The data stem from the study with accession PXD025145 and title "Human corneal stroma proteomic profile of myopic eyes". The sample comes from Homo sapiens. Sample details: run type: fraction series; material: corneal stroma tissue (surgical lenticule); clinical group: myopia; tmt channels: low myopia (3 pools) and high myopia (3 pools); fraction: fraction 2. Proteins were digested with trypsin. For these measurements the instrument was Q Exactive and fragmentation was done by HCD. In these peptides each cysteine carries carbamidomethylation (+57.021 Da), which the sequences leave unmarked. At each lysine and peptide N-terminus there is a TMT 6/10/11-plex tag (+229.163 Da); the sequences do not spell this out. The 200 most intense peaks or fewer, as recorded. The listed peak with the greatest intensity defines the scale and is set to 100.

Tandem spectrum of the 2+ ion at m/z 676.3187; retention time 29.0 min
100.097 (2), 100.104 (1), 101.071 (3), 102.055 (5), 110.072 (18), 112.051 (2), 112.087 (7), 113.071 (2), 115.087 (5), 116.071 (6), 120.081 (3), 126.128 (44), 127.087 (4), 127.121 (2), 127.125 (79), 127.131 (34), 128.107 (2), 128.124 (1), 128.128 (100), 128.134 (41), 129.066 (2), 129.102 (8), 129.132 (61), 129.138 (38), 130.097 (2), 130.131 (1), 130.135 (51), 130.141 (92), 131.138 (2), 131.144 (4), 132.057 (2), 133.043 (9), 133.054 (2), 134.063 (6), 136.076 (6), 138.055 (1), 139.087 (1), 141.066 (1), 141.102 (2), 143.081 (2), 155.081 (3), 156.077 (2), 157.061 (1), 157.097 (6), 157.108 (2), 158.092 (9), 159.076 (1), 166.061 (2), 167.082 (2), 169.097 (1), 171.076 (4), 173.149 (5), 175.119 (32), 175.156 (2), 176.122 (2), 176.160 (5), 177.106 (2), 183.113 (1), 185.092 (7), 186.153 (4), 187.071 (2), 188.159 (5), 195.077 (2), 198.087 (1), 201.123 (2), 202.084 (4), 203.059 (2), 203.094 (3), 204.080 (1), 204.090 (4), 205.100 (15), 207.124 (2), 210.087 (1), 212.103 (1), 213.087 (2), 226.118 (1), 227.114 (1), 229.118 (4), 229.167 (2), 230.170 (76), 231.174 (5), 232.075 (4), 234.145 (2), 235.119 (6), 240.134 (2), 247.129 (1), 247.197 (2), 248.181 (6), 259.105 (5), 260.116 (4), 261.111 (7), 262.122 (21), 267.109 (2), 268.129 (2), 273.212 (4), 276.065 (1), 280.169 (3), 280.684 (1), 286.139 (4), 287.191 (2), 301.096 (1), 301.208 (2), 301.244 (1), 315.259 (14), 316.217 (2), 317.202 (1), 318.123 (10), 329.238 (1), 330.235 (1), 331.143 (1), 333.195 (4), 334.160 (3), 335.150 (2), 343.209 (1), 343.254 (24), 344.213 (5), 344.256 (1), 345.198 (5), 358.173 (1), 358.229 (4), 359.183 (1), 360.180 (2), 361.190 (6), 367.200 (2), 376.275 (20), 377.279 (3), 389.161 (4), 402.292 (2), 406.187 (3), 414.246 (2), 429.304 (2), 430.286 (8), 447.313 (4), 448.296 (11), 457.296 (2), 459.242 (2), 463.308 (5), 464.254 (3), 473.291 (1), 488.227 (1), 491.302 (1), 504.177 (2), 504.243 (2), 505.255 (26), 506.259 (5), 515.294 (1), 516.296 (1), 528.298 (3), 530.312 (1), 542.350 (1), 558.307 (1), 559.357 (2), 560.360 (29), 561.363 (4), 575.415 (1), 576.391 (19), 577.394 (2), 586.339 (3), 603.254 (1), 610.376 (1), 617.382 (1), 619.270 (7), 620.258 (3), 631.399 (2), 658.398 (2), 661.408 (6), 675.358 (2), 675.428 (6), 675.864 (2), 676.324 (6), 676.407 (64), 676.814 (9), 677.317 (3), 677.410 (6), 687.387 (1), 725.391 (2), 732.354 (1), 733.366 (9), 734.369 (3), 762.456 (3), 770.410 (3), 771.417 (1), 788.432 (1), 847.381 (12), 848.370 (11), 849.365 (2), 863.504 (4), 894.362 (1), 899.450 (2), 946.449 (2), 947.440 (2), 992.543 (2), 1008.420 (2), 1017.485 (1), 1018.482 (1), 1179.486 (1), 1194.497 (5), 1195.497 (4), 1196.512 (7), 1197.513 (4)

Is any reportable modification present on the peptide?
No, none to report.

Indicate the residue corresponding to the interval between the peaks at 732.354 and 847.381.
The observed gap, 115.027, agrees with the residue mass of aspartate (D), 115.027.

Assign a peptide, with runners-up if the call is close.
NCDLDVACR
Match confidence: 0.99
Lower-ranked matches: none found

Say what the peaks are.
112.087,immonium R-NH3
126.128,reporter
127.121,reporter
127.125,reporter
127.131,reporter
128.124,reporter
128.128,reporter
128.134,reporter
129.132,reporter
129.138,reporter
130.131,reporter
130.135,reporter
130.141,reporter
131.138,reporter
131.144,reporter
133.043,immonium C(cam)
157.108,y1-H2O
158.092,y1-NH3
175.119,y1
176.122,y1 iso1
230.170,tag ion
231.174,tag ion iso1
316.217,a1
318.123,y2-NH3
335.150,y2
344.213,b1
389.161,y3-NH3
406.187,y3
488.227,y4-NH3
504.243,b2
505.255,y4
506.259,y4 iso1
603.254,y5-NH3
619.270,b3
732.354,b4
733.366,y6
734.369,y6 iso1
847.381,b5
946.449,b6
1008.420,y8
1017.485,b7
1018.482,b7 iso1

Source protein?
Aldehyde dehydrogenase, dimeric NADP-preferring (ALDH3A1, P30838), residues 222 to 230.